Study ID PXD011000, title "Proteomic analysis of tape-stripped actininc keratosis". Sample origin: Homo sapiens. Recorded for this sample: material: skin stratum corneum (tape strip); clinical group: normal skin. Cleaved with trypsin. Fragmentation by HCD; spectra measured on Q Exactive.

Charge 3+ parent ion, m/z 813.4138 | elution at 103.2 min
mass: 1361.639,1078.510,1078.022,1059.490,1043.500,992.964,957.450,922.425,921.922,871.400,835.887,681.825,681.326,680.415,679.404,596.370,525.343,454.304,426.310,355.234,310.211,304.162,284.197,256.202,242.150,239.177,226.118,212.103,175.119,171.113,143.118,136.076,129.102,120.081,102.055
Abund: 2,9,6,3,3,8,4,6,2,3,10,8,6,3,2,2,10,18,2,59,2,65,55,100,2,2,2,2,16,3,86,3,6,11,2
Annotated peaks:
175.119: y1 +R
304.162: y2 +E
1361.639: y11
681.326: y11(2+)
835.887: y14(2+) +PPD
871.400: y15(2+) +A
921.922: y16(2+) +T
957.450: y17(2+) +A
992.964: y18(2+) +A
1078.022: y20(2+) +AV
171.113: b1 +[+57.0215]-L
284.197: b2 +L
355.234: b3 +A
454.304: b4 +V
525.343: b5 +A
596.370: b6 +A
679.404: b7-18
143.118: a1
256.202: a2
426.310: a4
212.103: internal-PN
242.150: internal-AVA
102.055: imm E
120.081: imm F
681.825: y11(2+) iso1
Hits:
1. [+57.0215]-LLAVAATAPPDAPNREEVFDER, fairly high
Molecular formula: C106H168N30O36
Explained intensity: 93%
Stretches of unproven order: P9-D11, A12-D20